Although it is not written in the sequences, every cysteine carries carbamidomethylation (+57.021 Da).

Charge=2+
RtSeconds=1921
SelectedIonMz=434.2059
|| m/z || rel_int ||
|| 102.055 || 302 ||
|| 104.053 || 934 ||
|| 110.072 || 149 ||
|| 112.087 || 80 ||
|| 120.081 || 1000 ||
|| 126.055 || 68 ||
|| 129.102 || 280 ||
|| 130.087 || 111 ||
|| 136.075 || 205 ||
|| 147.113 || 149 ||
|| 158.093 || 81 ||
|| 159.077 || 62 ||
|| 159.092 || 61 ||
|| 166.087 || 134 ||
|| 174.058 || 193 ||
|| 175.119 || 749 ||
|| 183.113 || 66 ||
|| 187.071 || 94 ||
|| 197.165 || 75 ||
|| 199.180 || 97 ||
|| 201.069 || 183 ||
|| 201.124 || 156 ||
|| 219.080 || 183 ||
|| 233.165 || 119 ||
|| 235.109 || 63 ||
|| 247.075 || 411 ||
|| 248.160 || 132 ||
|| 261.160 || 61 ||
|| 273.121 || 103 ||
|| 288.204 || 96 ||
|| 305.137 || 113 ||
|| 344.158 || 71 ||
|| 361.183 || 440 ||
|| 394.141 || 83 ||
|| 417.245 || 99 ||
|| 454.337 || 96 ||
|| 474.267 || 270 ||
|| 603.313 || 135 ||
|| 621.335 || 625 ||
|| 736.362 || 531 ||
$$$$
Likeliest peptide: MDFLADR (prob. 99%)
Mods: none | Molecular formula: C37H58N10O12S | Theoretical neutral mass: 866.3956 Da | Cleavages seen: 5 of 6 | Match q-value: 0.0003 | Protein: Complement component 1 Q subcomponent-binding protein, mitochondrial (C1QBP, Q07021) | Residues: 240-246 | Protein's organism: Homo sapiens | Cleavage: one end was not made by the enzyme
Assignments:
175.119,y_1
361.183,y_3
474.267,y_4
621.335,y_5
736.362,y_6
247.075,b_2
394.141,b_3
158.093,y_1-17
273.121,y_2-17
344.158,y_3-17
219.080,a_2
159.077,int AD-28
187.071,int AD
233.165,int FL-28
261.160,int FL
104.053,imm M
112.087,imm R-17
120.081,imm F

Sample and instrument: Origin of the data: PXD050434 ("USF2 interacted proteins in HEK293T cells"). The sample under study is from Homo sapiens. Sample details: strain: HEK293T; material: cells; genotype: overexpression of GFP-USF2; treatment: GFP-Trap pull-down (bait GFP-USF2); extract: GFP-Trap eluate. Cleaved with trypsin. Instrument: Orbitrap Exploris 240 (fragmentation by HCD).